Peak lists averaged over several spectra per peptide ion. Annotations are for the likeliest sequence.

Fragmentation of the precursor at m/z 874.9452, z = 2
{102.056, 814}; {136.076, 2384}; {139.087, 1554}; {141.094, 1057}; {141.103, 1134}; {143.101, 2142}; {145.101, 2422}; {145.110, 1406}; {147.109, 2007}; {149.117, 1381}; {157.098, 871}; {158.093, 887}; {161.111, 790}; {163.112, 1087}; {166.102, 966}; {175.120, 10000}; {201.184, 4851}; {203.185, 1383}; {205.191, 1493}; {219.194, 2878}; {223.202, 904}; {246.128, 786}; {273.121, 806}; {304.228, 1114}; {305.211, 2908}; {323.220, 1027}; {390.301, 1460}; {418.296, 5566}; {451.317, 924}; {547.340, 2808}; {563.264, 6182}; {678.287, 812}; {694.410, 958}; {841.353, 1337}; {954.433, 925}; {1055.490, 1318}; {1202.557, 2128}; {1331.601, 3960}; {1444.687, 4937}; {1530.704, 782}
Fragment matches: 102.056 is Imm-E | 136.076 is Imm-Y | 158.093 is y1-NH3 | 175.120 is y1 | 273.121 is y2-NH3 | 305.211 is intact tag | 390.301 is a1 | 418.296 is b1 | 547.340 is b2 | 563.264 is y4 | 678.287 is y5 | 694.410 is b3 | 841.353 is y6 | 954.433 is y7 | 1055.490 is y8 | 1202.557 is y9 | 1331.601 is y10
Possible peptides: {"[iTRAQ8plex]-IEFTLYDC[Carbamidomethyl]LDR": "near certain"}
PTMs: an iTRAQ 8-plex tag on the N-terminus and carbamidomethylation on C8 | Elemental formula: C71[13C]7H121N18[15N]O24S | Backbone bonds with an ion: 8 of 10 | Taxon: Escherichia coli

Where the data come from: The sample analysed here came from Escherichia coli. Fragment ions were generated by HCD.